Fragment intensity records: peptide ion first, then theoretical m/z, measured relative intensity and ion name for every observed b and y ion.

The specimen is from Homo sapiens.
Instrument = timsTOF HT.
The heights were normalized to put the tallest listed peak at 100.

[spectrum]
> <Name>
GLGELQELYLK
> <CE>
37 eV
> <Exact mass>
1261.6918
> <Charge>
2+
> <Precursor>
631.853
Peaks
- 423.260  67 "y3"
- 536.344  38 "y4"
- 665.387  51 "y5"
- 727.362  78 "b7"
- 793.445  93 "y6"
- 906.529  53 "y7"
- 1035.572  74 "y8"
- 1092.594  100 "y9"

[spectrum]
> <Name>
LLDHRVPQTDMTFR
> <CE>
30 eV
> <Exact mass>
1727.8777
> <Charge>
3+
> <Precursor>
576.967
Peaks
- 318.185  21 "b5(2+)"
- 322.187  22 "y2"
- 367.719  7 "b6(2+)"
- 385.679  19 "y6(2+)"
- 416.245  10 "b7(2+)"
- 423.235  9 "y3"
- 479.261  11 "b4"
- 480.275  6 "b8(2+)"
- 498.234  12 "y8(2+)"
- 530.799  11 "b9(2+)"
- 554.276  33 "y4"
- 588.312  15 "b10(2+)"
- 625.819  16 "y10(2+)"
- 635.362  8 "b5"
- 669.302  7 "y5"
- 694.349  100 "y11(2+)"
- 734.431  9 "b6"
- 751.862  93 "y12(2+)"
- 770.350  17 "y6"
- 808.404  20 "y13(2+)"
- 898.409  9 "y7"
- 995.461  5 "y8"

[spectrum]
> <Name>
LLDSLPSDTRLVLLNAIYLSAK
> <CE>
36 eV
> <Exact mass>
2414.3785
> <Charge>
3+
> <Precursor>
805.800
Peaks
- 218.150  2 "y2"
- 227.175  3 "b2"
- 305.182  5 "y3"
- 342.202  8 "b3"
- 383.229  2 "y7(2+)"
- 418.266  3 "y4"
- 429.234  20 "b4"
- 440.250  3 "y8(2+)"
- 496.792  2 "y9(2+)"
- 542.318  12 "b5"
- 549.793  2 "b10(2+)"
- 553.334  2 "y10(2+)"
- 581.329  5 "y5"
- 602.869  3 "y11(2+)"
- 606.335  4 "b11(2+)"
- 639.371  1 "b6"
- 655.869  3 "b12(2+)"
- 694.413  4 "y6"
- 712.411  2 "b13(2+)"
- 726.403  1 "b7"
- 737.461  2 "y13(2+)"
- 765.451  2 "y7"
- 768.953  2 "b14(2+)"
- 787.985  4 "y14(2+)"
- 825.975  2 "b15(2+)"
- 841.430  1 "b8"
- 845.499  3 "y15(2+)"
- 861.493  2 "b16(2+)"
- 879.493  6 "y8"
- 889.015  2 "y16(2+)"
- 918.035  2 "b17(2+)"
- 937.541  100 "y17(2+)"
- 942.478  1 "b9"
- 992.578  4 "y9"
- 994.083  9 "y18(2+)"
- 999.567  1 "b18(2+)"
- 1037.599  15 "y19(2+)"
- 1056.109  3 "b19(2+)"
- 1095.112  40 "y20(2+)"
- 1099.625  1 "b20(2+)"
- 1105.662  4 "y10"
- 1151.654  3 "y21(2+)"
- 1204.730  1 "y11"
- 1211.663  1 "b11"
- 1310.731  1 "b12"
- 1317.814  2 "y12"
- 1423.816  1 "b13"

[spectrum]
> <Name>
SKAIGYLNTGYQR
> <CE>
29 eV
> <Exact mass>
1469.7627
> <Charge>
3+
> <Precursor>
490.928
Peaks
- 424.237  90 "b8(2+)"
- 457.277  38 "b5"
- 466.241  32 "y3"
- 474.761  75 "b9(2+)"
- 523.262  72 "y4"
- 620.340  75 "b6"
- 624.310  62 "y5"
- 733.424  54 "b7"
- 738.353  72 "y6"
- 847.467  100 "b8"
- 851.437  37 "y7"

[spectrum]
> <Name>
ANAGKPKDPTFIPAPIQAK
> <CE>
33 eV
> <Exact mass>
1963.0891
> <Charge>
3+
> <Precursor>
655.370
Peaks
- 442.241  58 "b5"
- 490.762  46 "b10(2+)"
- 556.345  29 "y5"
- 564.296  88 "b11(2+)"
- 591.848  49 "y11(2+)"
- 620.838  41 "b12(2+)"
- 627.382  49 "y6"
- 724.435  100 "y7"
- 837.519  35 "y8"
- 980.516  29 "b10"
- 984.588  37 "y9"
- 1127.584  24 "b11"

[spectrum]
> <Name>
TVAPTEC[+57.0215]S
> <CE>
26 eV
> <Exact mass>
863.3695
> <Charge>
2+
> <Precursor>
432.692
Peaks
- 266.081  100 "y2"
- 470.261  53 "b5"
- 496.171  81 "y4"
- 593.224  77 "y5"
- 599.304  93 "b6"
- 664.261  53 "y6"

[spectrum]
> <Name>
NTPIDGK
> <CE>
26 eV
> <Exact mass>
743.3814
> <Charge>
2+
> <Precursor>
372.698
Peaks
- 204.134  30 "y2"
- 319.161  78 "y3"
- 432.245  59 "y4"
- 529.298  100 "y5"
- 630.346  35 "y6"

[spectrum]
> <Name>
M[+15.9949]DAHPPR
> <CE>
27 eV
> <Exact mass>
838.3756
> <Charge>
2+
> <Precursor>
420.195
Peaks
- 263.070  50 "b2"
- 272.172  38 "y2"
- 334.107  50 "b3"
- 369.224  93 "y3"
- 471.166  80 "b4"
- 506.283  89 "y4"
- 577.320  100 "y5"
- 692.347  65 "y6"

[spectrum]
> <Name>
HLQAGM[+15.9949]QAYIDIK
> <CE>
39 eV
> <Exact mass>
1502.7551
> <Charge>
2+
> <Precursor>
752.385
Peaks
- 251.150  65 "b2"
- 375.224  40 "y3"
- 379.209  88 "b3"
- 488.308  47 "y4"
- 853.398  100 "b8"
- 1054.524  30 "y9"
- 1129.546  65 "b10"

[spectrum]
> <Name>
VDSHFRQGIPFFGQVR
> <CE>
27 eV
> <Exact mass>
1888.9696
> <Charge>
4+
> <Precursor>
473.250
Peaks
- 402.246  68 "y3"
- 459.267  50 "y4"
- 464.225  43 "b8(2+)"
- 520.767  100 "b9(2+)"
- 606.336  41 "y5"
- 642.828  63 "b11(2+)"
- 742.363  47 "b6"
- 870.422  88 "b7"
- 927.443  32 "b8"
- 1040.527  41 "b9"

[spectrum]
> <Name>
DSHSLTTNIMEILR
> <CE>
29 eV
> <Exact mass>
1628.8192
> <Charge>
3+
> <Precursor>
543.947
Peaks
- 288.203  15 "y2"
- 321.148  2 "b6(2+)"
- 331.189  3 "y5(2+)"
- 340.125  12 "b3"
- 371.672  4 "b7(2+)"
- 401.287  20 "y3"
- 427.157  9 "b4"
- 428.693  4 "b8(2+)"
- 485.235  4 "b9(2+)"
- 495.276  2 "y8(2+)"
- 530.330  64 "y4"
- 540.241  14 "b5"
- 550.756  2 "b10(2+)"
- 615.277  2 "b11(2+)"
- 641.289  14 "b6"
- 661.370  100 "y5"
- 742.337  13 "b7"
- 774.454  5 "y6"
- 856.380  12 "b8"
- 888.497  4 "y7"
- 969.464  7 "b9"
- 989.545  2 "y8"
- 1090.593  1 "y9"
- 1100.504  1 "b10"
- 1229.547  2 "b11"